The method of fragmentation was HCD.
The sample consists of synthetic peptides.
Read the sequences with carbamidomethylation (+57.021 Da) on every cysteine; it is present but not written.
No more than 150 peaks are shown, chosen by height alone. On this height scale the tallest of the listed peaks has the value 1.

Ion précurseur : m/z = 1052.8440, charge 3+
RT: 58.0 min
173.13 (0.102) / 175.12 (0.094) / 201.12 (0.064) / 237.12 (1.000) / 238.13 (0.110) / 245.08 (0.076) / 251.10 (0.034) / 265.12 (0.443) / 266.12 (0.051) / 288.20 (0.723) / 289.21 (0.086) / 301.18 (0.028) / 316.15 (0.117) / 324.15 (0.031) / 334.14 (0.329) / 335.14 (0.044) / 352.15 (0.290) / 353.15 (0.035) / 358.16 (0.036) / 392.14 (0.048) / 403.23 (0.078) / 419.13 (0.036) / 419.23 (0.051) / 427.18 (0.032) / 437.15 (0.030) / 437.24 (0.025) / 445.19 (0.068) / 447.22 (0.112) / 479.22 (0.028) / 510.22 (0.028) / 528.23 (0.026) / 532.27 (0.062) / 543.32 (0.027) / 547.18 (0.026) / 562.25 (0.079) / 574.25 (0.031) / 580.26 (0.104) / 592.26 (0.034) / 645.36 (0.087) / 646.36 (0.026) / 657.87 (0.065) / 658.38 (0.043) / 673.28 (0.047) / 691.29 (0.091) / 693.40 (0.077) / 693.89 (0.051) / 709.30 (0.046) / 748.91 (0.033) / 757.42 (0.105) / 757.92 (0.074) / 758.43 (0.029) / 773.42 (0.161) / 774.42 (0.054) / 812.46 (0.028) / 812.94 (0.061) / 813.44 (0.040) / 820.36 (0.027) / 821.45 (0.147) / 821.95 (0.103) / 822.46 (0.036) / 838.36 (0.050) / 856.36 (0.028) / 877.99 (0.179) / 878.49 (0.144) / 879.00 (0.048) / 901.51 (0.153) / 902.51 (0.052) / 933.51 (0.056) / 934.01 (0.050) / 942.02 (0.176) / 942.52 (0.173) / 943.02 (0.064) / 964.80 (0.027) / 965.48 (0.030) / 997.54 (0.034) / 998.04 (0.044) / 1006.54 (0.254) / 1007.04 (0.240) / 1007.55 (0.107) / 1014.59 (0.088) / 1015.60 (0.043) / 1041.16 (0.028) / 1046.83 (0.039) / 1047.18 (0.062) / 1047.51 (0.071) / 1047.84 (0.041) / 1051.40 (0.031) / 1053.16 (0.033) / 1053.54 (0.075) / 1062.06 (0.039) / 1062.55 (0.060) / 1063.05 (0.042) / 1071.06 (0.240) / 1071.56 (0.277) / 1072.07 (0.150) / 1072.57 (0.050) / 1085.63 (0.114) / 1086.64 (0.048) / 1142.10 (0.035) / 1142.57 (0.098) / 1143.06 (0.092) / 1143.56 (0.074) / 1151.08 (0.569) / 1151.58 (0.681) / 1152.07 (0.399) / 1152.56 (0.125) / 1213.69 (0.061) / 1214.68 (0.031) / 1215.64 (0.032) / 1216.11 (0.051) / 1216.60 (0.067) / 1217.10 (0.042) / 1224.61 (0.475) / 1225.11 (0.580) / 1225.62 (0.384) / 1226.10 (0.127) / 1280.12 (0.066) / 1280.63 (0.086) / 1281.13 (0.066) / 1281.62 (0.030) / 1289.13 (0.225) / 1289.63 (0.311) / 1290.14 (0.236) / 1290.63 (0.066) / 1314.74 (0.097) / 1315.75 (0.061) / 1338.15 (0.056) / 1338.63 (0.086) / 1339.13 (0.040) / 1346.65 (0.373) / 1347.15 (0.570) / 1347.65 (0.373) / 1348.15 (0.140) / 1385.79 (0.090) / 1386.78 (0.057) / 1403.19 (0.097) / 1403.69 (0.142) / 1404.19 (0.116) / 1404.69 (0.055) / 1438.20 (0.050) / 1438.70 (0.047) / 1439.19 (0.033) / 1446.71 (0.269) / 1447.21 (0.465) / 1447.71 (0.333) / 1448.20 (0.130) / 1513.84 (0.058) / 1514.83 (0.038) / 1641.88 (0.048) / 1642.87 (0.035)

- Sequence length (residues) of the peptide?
  The peptide is 26 residues long.

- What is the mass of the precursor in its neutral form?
  3155.510 Da, the result of (m/z minus 1.00728) times 3.

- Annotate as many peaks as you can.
  175.12 [y1 +R]; 288.20 [y2 +I]; 403.23 [y3 +D]; 532.27 [y4 +E]; 645.36 [y5 +L]; 773.42 [y6 +Q]; 901.51 [y7 +K]; 1014.59 [y8 +L]; 1085.63 [y9 +A]; 543.32 [y9^2]; 1213.69 [y10 +Q]; 1314.74 [y11 +T]; 657.87 [y11^2]; 1385.79 [y12 +A]; 693.40 [y12^2]; 1513.84 [y13 +Q]; 757.42 [y13^2]; 1641.88 [y14 +Q]; 821.45 [y14^2]; 877.99 [y15^2 +L]; 942.02 [y16^2 +Q]; 1006.54 [y17^2 +E]; 1071.06 [y18^2 +E]; 1151.08 [y19^2 +C]; 1224.61 [y20^2 +F]; 1289.13 [y21^2 +E]; 1346.65 [y22^2 +D]; 1403.19 [y23^2 +L]; 1446.71 [y24^2 +S]; 964.80 [y24^3]; 265.12 [b2 +TY]; 352.15 [b3 +S]; 580.26 [b5 +LD]; 709.30 [b6 +E]; 856.36 [b7 +F]; 748.91 [y13-NH3^2]; 812.94 [y14-NH3^2]; 933.51 [y16-NH3^2]; 997.54 [y17-H2O^2]; 1062.06 [y18-H2O^2]; 1062.55 [y18-NH3^2]; 1142.57 [y19-NH3^2]; 1216.11 [y20-NH3^2]; 1280.12 [y21-H2O^2]; 1438.20 [y24-NH3^2]; 334.14 [b3-H2O]; 447.22 [b4-H2O]; 562.25 [b5-H2O]; 691.29 [b6-H2O]; 838.36 [b7-H2O]; 237.12 [a2]; 324.15 [a3]; 1047.18 [precursor-NH3^3]; 173.13 [int(SL-CO)]; 201.12 [int(SL)]; 245.08 [int(DE)]; 251.10 [int(YS)]; 316.15 [int(SLD)]; 358.16 [int(LDE)]; 419.13 [int(CEE)]; 437.15 [int(EFC)]; 445.19 [int(SLDE)]; 479.22 [int(YSLD)]; 547.18 [int(CEEQ)]; 238.13 [a2 iso1]; 266.12 [b2 iso1]; 289.21 [y2 iso1]; 335.14 [b3-H2O iso1]; 646.36 [y5 iso1]; 693.89 [y12^2 iso1]; 757.92 [y13^2 iso1]; 758.43 [y13^2 iso2]; 774.42 [y6 iso1]; 813.44 [y14-NH3^2 iso1]; 821.95 [y14^2 iso1]; 822.46 [y14^2 iso2]; 878.49 [y15^2 iso1]; 879.00 [y15^2 iso2]; 902.51 [y7 iso1]; 934.01 [y16-NH3^2 iso1]; 942.52 [y16^2 iso1]; 943.02 [y16^2 iso2]; 1007.04 [y17^2 iso1]; 1007.55 [y17^2 iso2]; 1015.60 [y8 iso1]; 1047.51 [precursor-NH3^3 iso1]; 1047.84 [precursor-NH3^3 iso2]; 1063.05 [y18-NH3^2 iso1]; 1071.56 [y18^2 iso1]; 1072.07 [y18^2 iso2]; 1072.57 [y18^2 iso3]; 1086.64 [y9 iso1]; 1151.58 [y19^2 iso1]; 1152.07 [y19^2 iso2]; 1216.60 [y20-NH3^2 iso1]; 1217.10 [y20-NH3^2 iso2]; 1225.11 [y20^2 iso1]; 1225.62 [y20^2 iso2]; 1280.63 [y21-H2O^2 iso1]; 1281.13 [y21-H2O^2 iso2]; 1281.62 [y21-H2O^2 iso3]; 1289.63 [y21^2 iso1]; 1290.14 [y21^2 iso2]; 1290.63 [y21^2 iso3]; 1315.75 [y11 iso1]; 1347.15 [y22^2 iso1]; 1347.65 [y22^2 iso2]; 1348.15 [y22^2 iso3]; 1386.78 [y12 iso1]; 1403.69 [y23^2 iso1]; 1404.19 [y23^2 iso2]; 1404.69 [y23^2 iso3]; 1438.70 [y24-NH3^2 iso1]; 1439.19 [y24-NH3^2 iso2]; 1447.21 [y24^2 iso1]; 1447.71 [y24^2 iso2]; 1448.20 [y24^2 iso3]; 1514.83 [y13 iso1]

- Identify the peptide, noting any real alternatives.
  TYSLDEFCEEQLQQATQALKQLEDIR [almost certain]